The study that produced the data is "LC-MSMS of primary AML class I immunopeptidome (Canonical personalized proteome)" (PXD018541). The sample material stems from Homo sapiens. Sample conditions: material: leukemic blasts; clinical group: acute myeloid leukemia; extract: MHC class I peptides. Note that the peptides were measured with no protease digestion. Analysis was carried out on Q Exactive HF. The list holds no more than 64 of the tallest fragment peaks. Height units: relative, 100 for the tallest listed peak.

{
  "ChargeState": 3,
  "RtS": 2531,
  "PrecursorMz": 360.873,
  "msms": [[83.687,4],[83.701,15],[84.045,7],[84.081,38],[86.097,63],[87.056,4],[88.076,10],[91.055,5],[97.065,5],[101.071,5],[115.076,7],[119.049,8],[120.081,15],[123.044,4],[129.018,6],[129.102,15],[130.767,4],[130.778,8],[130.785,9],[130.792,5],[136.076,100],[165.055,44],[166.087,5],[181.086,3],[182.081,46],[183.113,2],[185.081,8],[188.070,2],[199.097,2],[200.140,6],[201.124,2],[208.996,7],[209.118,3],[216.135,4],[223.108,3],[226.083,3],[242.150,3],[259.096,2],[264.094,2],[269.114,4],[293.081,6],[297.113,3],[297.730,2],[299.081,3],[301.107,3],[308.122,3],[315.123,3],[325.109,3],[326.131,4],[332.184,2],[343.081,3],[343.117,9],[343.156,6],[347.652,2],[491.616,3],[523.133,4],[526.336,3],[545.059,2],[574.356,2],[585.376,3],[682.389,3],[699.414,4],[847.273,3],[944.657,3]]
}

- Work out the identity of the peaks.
  182.081	y1 +Y
269.114	y2 +S
216.135	b2 +KS
585.376	b5 +KLQ
699.414	b6 +N
682.389	b6-NH3
84.045	Imm-Q-NH3
84.081	Imm-K-NH3
86.097	Imm-L/I
87.056	Imm-N
101.071	Imm-Q
136.076	Imm-Y

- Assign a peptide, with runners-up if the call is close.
  KSKLQNLSY
Est. probability: 0.99
Other possibilities: none

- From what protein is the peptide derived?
  Engulfment and cell motility protein 1 (ELMO1, Q92556), residues 503 to 511.

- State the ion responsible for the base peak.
  The ion at m/z 136.076 is Imm-Y, corresponding to the immonium ion of tyrosine.